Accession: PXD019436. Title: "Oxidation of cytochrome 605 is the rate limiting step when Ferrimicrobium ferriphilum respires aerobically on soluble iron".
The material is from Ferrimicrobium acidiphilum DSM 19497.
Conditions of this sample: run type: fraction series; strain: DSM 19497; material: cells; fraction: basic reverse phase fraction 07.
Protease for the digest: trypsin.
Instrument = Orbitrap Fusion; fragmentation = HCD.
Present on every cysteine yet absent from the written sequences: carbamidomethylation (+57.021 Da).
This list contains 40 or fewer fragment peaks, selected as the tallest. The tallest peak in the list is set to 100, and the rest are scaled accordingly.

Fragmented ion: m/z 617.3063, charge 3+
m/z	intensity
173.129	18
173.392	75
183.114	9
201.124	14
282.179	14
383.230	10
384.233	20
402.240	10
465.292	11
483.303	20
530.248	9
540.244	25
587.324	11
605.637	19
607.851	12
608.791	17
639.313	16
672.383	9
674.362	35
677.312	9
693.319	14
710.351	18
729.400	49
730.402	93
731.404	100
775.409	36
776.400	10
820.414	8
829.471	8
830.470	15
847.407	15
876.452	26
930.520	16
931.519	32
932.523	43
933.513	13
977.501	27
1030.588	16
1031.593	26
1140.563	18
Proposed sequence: PDVNNVAYTTTSNQLGR [near certain]
Formula: C77H124N24O29
Precursor mass error: +0.3 ppm
Intensity explained: 24%
Protein match: cytochrome-c oxidase (ctaC2, A0A0D8FR91)
Location: 212-228
Taxon: Ferrimicrobium acidiphilum
Observed mass: 1848.897 Da
Cleavage: one end was not made by the enzyme
Residues the ladder does not order: P1-N5, N13-R17
Fragment matches: 540.244 (b5), 587.324 (y5), 639.313 (b6), 674.362 (y6), 693.319 (b7-NH3), 710.351 (b7), 775.409 (y7), 876.452 (y8), 977.501 (y9), 1140.563 (y10)